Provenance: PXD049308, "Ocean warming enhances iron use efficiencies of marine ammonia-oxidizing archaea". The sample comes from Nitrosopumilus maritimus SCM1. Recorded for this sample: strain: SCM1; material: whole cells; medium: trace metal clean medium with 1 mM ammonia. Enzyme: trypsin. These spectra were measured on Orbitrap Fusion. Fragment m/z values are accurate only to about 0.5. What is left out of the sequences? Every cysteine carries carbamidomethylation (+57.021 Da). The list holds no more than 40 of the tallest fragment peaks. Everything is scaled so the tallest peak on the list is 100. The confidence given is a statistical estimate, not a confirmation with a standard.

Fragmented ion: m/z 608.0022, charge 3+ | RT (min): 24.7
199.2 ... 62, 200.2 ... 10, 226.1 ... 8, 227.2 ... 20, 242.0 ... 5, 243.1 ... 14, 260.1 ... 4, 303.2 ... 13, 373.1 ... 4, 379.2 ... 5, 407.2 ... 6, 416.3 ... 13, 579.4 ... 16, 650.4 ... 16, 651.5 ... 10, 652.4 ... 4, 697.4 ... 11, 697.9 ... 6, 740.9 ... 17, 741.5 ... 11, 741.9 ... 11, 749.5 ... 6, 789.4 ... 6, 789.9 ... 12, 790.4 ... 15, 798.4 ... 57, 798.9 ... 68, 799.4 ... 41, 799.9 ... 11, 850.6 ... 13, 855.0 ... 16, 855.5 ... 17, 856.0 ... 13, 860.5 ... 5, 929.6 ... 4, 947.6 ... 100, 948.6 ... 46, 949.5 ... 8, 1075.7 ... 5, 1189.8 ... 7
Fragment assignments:
- 303.2: y3 +AGR
- 416.3: y4 +I
- 579.4: y5 +Y
- 650.4: y6 +A
- 749.5: y7 +V
- 850.6: y8 +T
- 947.6: y9 +P
- 1075.7: y10 +K
- 1189.8: y11 +N
- 697.4: y13++ +GF
- 740.9: y14++ +S
- 798.4: y15++ +D
- 855.0: y16++ +I
- 227.2: b2 +II
- 929.6: y9-H2O
- 789.4: y15-H2O++
- 199.2: a2
- 948.6: y9 M+1
Top hit: IIDSGFNKPTVAYIAGR - firm, 99%
Monoisotopic mass: 1820.9785 Da
Explained intensity: 60%
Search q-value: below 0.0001
Protein: Succinate--CoA ligase [ADP-forming] subunit alpha (sucD, A9A4P2)
Location: 234-250
Species: Nitrosopumilus maritimus
Residues the ladder does not order: G5-F6, A15-R17